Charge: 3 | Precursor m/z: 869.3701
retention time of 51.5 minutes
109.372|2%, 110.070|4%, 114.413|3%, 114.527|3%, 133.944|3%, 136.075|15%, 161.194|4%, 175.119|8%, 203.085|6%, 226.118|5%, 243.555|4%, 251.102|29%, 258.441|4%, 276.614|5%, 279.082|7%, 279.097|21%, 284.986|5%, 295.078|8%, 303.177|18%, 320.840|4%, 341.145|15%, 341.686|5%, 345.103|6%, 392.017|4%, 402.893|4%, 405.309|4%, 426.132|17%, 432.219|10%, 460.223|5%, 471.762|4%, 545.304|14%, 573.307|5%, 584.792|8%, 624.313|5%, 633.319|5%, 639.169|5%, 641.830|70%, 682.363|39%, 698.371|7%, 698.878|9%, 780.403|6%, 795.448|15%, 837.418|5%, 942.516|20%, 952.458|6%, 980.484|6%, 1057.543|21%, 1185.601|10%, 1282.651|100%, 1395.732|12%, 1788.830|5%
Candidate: DYM[Oxidation]MM[Oxidation]DNDYLPQDFLHLEQR
Reliability: 0.60
Next best: DYM[Oxidation]M[Oxidation]MDNDYLPQDFLHLEQR, probability 0.35
The doubt is over which residue is modified.
Annotated peaks for the first candidate: y10 at 1282.651; y10(2+) at 641.830; y5 at 682.363; a2 at 251.102; b2 at 279.097; y8 at 1057.543; y7 at 942.516; y2 at 303.177; b3 at 426.132; immonium Y at 136.075; internal PQD at 341.145; y6 at 795.448; y4 at 545.304; y11 at 1395.732; y9 at 1185.601; y3 at 432.219; y11(2+)+i at 698.878; y9-17(2+) at 584.792; y1 at 175.119; y11(2+) at 698.371; internal M[Oxidation]M at 279.082; internal DND at 345.103; y5(2+) at 341.686; y10-17(2+) at 633.319; internal PQ at 226.118; y13(2+) at 837.418; y7(2+) at 471.762; immonium H at 110.070

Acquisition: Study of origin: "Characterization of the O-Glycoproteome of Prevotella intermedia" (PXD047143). Derived from Prevotella intermedia ATCC 25611 = DSM 20706. Conditions of this sample: strain: ATCC 25611. Proteolysis was carried out with trypsin. Instrument used: Orbitrap Fusion Lumos.